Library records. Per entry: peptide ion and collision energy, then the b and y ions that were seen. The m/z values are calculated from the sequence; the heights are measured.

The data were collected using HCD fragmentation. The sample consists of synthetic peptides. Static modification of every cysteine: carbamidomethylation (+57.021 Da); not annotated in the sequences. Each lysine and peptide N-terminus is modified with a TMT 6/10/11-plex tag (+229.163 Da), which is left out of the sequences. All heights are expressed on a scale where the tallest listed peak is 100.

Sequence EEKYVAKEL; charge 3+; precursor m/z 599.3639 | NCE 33
554.326   100 b5++
689.440   75 y4
504.792   58 b4++
654.918   51 y7++
589.845   46 b6++
719.440   46 y8++
423.260   38 b3++
359.213   32 b1
488.255   25 b2
788.508   25 y5
951.571   24 y6
618.402   22 y3

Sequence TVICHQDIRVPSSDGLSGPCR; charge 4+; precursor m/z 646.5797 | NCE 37
576.256   100 y5
703.401   58 b4
750.883   54 y14++
543.370   50 b3
746.361   50 y7
430.286   42 b2
632.326   42 b15+++
947.986   42 b15++
489.224   38 y4
872.426   38 y16++
175.119   33 y1
808.396   33 y15++
613.319   25 b14+++
484.763   21 b6++
919.475   21 b14++
216.605   17 y3++
432.202   17 y3
542.276   17 b7++
451.582   12 b9+++
627.639   12 y17+++
689.340   12 y6
726.403   12 b10++
940.955   12 y17++
1132.505   12 y11
331.218   8 b1
420.734   8 b5++
598.818   8 b8++
676.869   8 b9++
861.388   8 y8
1083.545   8 b7
245.116   4 y4++

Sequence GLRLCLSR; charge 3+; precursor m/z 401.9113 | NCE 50
287.192   100 b1
175.119   95 y1
400.276   38 b2
262.151   31 y2
278.692   28 b3++
535.266   22 y4
375.235   17 y3
648.350   13 y5
335.234   3 b4++

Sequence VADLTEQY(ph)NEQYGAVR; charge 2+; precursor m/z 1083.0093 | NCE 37
515.303   100 b3
329.239   45 b1
175.119   32 y1
400.276   23 b2
628.387   20 b4
693.368   19 y6
729.434   17 b5
858.477   16 b6
402.246   14 y4
565.309   14 y5
986.536   12 b7
1650.716   11 y13
345.224   6 y3
936.453   6 y8
1537.632   6 y12
274.187   5 y2
822.410   5 y7
1229.565   4 b8
1836.780   4 y15
1179.483   3 y9
1472.651   3 b10
1765.743   3 y14
1307.542   2 y10
1343.608   2 b9
1436.584   1 y11
1600.709   1 b11
1820.794   1 b13

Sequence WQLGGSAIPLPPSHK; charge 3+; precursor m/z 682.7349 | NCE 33
397.740   100 y5++
794.472   24 y5
929.504   17 b7
697.419   13 y4
1042.588   13 b8
349.213   12 y4++
376.276   7 y1
502.808   5 y7++
1004.609   5 y7
513.335   4 y2
600.367   4 y3
858.467   4 b6
544.308   3 b2
657.392   3 b3
1252.725   3 b10
257.171   2 y2++
300.687   2 y3++
416.250   2 b1
771.435   2 b5
714.414   1 b4
907.556   1 y6

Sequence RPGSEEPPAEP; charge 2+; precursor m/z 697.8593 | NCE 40
491.761   100 b7++
116.071   38 y1
540.288   33 b8++
575.806   28 b9++
885.463   28 b6
443.235   22 b6++
640.328   22 b10++
378.714   16 b5++
510.256   14 y5
386.271   13 b1
756.420   11 b5
413.203   7 y4
1279.648   7 b10
1150.605   5 b9
982.516   3 b7
627.378   1 b4

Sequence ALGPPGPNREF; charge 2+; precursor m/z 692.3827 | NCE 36
471.313   100 b3
301.207   77 b1
970.474   63 y9
722.440   57 b6
414.291   50 b2
1083.558   49 y10
913.453   45 y8
816.400   23 y7
545.322   21 b9++
568.366   16 b4
166.086   12 y1
609.843   11 b10++
662.326   10 y5
933.536   9 b8
719.347   8 y6
457.230   7 y8++

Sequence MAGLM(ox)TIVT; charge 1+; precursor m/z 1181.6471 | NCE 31
602.353   100 b4
963.520   83 b7
850.436   77 b6
1062.589   60 b8
489.269   51 b3
749.389   45 b5
361.211   42 b1
432.248   41 b2

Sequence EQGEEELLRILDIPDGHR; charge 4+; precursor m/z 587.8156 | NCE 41
827.946   100 b12++
369.199   61 y3
581.279   50 y5
484.226   35 y4
291.143   30 y5++
175.119   24 y1
673.335   17 b4
544.293   15 b3
657.349   14 b9++
359.213   13 b1
487.271   11 b2
931.421   11 b6
770.433   8 b11++
802.378   8 b5
694.363   6 y6
709.417   4 y12++
713.891   4 b10++
1044.505   4 b7
312.178   3 y2
516.295   2 y13+++
652.875   2 y11++
773.939   2 y13++
838.460   2 y14++
884.488   2 b13++
156.593   1 y2++
185.103   1 y3++
596.333   1 y10++
809.390   1 y7
1157.589   1 b8

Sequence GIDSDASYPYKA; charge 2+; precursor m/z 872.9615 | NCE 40
515.303   100 b3
707.429   72 y4
717.362   60 b5
287.192   49 b1
447.313   31 y2
875.431   31 b7
400.276   25 b2
788.399   20 b6
1038.494   14 b8
870.492   10 y5
610.376   9 y3
1028.561   9 y7
602.335   7 b4
957.524   5 y6
1230.620   5 y9

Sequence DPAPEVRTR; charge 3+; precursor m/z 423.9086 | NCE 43
345.197   100 b1
266.172   53 y4++
175.119   47 y1
379.219   38 y6++
463.264   37 y8++
442.250   33 b2
513.287   31 b3
276.167   13 y2
414.738   13 y7++
757.432   13 y6
739.382   6 b5
828.469   6 y7
531.336   4 y4
216.638   2 y3++
610.340   2 b4